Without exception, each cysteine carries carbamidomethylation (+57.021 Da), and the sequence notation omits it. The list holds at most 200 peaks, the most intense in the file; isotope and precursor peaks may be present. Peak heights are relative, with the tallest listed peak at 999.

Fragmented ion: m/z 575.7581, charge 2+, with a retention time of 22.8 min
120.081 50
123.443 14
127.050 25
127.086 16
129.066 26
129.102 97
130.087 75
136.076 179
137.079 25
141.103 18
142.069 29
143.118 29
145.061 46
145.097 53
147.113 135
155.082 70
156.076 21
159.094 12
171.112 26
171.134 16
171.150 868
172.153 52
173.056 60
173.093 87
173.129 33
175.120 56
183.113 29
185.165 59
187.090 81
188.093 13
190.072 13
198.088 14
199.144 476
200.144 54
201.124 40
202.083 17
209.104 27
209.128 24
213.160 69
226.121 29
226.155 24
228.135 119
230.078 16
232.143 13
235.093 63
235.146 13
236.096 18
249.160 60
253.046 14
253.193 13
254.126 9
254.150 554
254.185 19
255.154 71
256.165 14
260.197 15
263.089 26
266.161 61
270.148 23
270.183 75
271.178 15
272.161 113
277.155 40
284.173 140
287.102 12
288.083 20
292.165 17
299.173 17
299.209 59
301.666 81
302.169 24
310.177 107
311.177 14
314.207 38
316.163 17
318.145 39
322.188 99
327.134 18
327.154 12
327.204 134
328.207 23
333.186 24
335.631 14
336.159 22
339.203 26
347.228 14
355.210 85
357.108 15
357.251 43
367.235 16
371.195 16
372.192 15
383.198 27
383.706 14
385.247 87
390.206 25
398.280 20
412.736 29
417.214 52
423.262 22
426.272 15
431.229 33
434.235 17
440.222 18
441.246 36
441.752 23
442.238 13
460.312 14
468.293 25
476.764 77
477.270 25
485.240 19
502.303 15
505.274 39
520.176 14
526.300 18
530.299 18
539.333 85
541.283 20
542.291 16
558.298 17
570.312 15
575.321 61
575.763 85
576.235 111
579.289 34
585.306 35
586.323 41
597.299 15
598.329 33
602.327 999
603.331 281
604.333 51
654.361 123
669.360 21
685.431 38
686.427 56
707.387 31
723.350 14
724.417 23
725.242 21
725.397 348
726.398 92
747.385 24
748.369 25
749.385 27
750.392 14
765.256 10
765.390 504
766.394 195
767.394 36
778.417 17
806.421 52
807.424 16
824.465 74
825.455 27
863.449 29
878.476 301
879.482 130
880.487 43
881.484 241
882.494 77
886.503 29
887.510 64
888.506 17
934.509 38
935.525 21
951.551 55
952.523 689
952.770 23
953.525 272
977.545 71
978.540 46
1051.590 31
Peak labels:
m/z 147.113: y1
m/z 310.177: y2
m/z 423.262: y3
m/z 586.323: y4
m/z 749.385: y5
m/z 173.056: b2
m/z 288.083: b3
m/z 129.102: y1-H2O
m/z 130.087: y1-NH3
m/z 292.165: y2-H2O
m/z 145.061: a2
m/z 136.076: immonium Y
m/z 137.079: immonium Y isotope
m/z 311.177: y2 isotope
m/z 750.392: y5 isotope
Best hit: DGDNYYIYK
Reliability: strong
PTMs: none
Monoisotopic mass: 1149.4979 Da
Matched intensity: 7%
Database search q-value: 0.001
Likely also present: ATVLYPATTGR, 2+, precursor 575.32. Ions: b2 173.093, y1 175.120, y2 232.143, b3 272.161, y3 333.186, b4 385.247, y4 434.235, y5 505.274, y6 602.327, y7 765.390, y8 878.476, y9 977.545

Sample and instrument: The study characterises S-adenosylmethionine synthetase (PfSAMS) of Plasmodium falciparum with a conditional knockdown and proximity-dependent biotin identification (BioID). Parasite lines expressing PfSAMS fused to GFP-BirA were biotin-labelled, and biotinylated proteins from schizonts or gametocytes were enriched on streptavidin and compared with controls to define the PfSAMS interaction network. Proteolysis: trypsin. Fragmentation was done with HCD.